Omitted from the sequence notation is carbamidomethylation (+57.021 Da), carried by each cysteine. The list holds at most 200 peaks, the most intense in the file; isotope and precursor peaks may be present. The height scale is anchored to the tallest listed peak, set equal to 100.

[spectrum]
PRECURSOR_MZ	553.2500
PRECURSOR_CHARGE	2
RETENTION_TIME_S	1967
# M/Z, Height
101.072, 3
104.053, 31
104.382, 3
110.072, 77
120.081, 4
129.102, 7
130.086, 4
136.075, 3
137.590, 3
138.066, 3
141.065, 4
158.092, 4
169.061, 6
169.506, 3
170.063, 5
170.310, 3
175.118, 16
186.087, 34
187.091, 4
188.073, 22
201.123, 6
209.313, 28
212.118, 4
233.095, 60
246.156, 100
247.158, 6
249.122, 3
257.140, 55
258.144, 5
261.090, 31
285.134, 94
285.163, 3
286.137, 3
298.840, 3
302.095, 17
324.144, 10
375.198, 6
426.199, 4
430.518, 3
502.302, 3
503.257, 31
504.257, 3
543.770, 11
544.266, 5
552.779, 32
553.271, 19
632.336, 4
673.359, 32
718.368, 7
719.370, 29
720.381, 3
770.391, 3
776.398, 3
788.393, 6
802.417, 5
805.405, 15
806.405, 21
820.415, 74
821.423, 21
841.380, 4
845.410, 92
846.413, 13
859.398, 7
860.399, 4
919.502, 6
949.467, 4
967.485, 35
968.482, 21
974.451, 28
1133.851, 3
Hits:
1. MEGDGIQEAR, firm
Calculated mass: 1104.4870 Da; Matched intensity: 40%; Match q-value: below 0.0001; Organism: Liquorilactobacillus hordei; Stretches of unproven order: G5-I6
Annotated peaks:
m/z 175.118: y1 +R
m/z 246.156: y2 +A
m/z 375.198: y3 +E
m/z 503.257: y4 +Q
m/z 673.359: y6 +GI
m/z 788.393: y7 +D
m/z 845.410: y8 +G
m/z 974.451: y9 +E
m/z 261.090: b2 +ME
m/z 158.092: y1-NH3
m/z 233.095: a2
m/z 286.137: internal-DGI
m/z 302.095: internal-EGD
m/z 101.072: imm Q
m/z 104.053: imm M
m/z 247.158: y2 M+1
m/z 504.257: y4 M+1
m/z 846.413: y8 M+1

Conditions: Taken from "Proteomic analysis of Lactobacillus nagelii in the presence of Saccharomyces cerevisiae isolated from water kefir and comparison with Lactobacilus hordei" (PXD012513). Proteins were subjected to digestion with trypsin. Instrument used: Q Exactive HF. Fragmentation used: HCD.